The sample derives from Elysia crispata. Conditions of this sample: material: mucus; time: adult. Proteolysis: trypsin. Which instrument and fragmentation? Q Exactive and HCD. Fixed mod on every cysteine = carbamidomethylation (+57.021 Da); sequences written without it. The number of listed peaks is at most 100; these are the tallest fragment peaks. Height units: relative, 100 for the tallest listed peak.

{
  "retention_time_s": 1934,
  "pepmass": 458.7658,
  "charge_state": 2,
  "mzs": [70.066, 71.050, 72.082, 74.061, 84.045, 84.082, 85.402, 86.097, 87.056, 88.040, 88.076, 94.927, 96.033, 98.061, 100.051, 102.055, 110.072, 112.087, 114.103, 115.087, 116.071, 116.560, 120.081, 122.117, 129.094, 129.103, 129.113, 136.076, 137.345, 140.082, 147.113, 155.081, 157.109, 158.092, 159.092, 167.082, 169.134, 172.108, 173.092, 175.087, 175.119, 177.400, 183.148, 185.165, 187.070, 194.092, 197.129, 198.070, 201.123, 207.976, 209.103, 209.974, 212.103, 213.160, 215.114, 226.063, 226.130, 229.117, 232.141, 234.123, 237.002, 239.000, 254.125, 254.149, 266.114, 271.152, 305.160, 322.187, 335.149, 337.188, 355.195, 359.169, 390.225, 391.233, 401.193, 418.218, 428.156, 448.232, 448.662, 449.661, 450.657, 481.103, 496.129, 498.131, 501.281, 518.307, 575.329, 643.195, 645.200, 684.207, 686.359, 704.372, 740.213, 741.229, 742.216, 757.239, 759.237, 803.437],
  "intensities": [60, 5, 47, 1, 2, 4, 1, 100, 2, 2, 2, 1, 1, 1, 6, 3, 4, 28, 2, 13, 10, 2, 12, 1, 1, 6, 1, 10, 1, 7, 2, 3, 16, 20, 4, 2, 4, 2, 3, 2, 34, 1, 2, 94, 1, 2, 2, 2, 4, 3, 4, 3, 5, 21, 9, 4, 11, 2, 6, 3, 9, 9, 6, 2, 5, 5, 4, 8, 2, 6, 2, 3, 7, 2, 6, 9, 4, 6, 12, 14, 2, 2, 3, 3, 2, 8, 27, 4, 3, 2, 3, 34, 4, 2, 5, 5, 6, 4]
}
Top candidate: LVEGPVFR
Assignment confidence: secure
Next best: none found
Chemical formula: C43H69N11O11
Theoretical neutral mass: 915.5178 Da
Bonds covered: 6 of 7
Measured neutral mass: 915.517 Da
Assignments:
175.119  y1
322.187  y2
518.307  y4
575.329  y5
704.372  y6
803.437  y7
213.160  b2
157.109  y1-H2O
158.092  y1-NH3
305.160  y2-NH3
501.281  y4-NH3
686.359  y6-H2O
185.165  a2
155.081  internal-GP
169.134  internal-PV-CO
187.070  internal-EG
197.129  internal-PV
201.123  internal-VE-CO
229.117  internal-VE
254.149  internal-GPV
70.066  imm(P)
72.082  imm(V)
84.045  imm(E-H2O)
86.097  imm(L/I)
102.055  imm(E)
112.087  imm(R-NH3)
120.081  imm(F)
129.113  imm(R)